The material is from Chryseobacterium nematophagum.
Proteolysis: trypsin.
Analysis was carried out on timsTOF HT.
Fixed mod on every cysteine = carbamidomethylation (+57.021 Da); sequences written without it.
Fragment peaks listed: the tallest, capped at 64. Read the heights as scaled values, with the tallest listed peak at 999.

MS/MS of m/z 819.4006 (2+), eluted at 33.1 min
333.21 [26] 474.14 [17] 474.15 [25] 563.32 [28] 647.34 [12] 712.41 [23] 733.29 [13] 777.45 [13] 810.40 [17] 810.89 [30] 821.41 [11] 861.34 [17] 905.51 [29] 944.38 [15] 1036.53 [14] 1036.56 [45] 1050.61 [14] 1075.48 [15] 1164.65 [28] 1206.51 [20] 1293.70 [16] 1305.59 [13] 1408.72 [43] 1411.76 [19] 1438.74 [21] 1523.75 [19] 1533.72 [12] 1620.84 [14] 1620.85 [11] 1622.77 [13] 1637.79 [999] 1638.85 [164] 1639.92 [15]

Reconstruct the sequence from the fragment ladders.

The precursor's neutral mass is 1636.787 Da, given m/z 819.4006 and charge 2+.

The y-ion series, read from the C-terminus, with a start of 19.018 (water plus a proton):
y ion 333.21: +314.19 = maybe K + W; order not shown
y ion 563.32: +230.11 = maybe E + T, or M + V; order not shown
y ion 777.45: +214.13 = maybe L/I + T; order not shown
y ion 905.51: +128.06 = Q
y ion 1036.56: +131.05 = M
y ion 1164.65: +128.09 = K
y ion 1293.70: +129.05 = E
y ion 1408.72: +115.02 = D
y ion 1523.75: +115.03 = D
Gap between the last y ion and the whole peptide (MH+): 114.04 = N

In the b series, reading runs from the N-terminus and begins at a proton (1.007):
b ion 474.15: +473.14 = unidentified residues
b ion 733.29: +259.14 = maybe K + M; order not shown
b ion 861.34: +128.05 = Q
b ion 1075.48: +214.14 = maybe L/I + T; order not shown
b ion 1206.51: +131.03 = M
b ion 1305.59: +99.08 = V
MH+ less water exceeds the last b ion by 314.19, corresponding to maybe K + W; order not shown

Together the steps give NDDEKMQ(214.14 Da)MV(314.19 Da), with each open stretch written as its mass.

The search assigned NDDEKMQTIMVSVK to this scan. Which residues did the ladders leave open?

- TI: calculated 214.132, observed 214.14
- SVK: calculated 314.195, observed 314.19
Peptide mass: 1636.780 Da (calculated).

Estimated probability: 99%
Assignments:
333.21  y3
563.32  y5
777.45  y7
905.51  y8
1036.56  y9
1164.65  y10
1293.70  y11
647.34  y11^2+
1408.72  y12
1523.75  y13
474.15  b4
733.29  b6
861.34  b7
1075.48  b9
1206.51  b10
1305.59  b11
944.38  b8-18
810.40  p-18^2+
810.89  p-17^2+
1637.79  p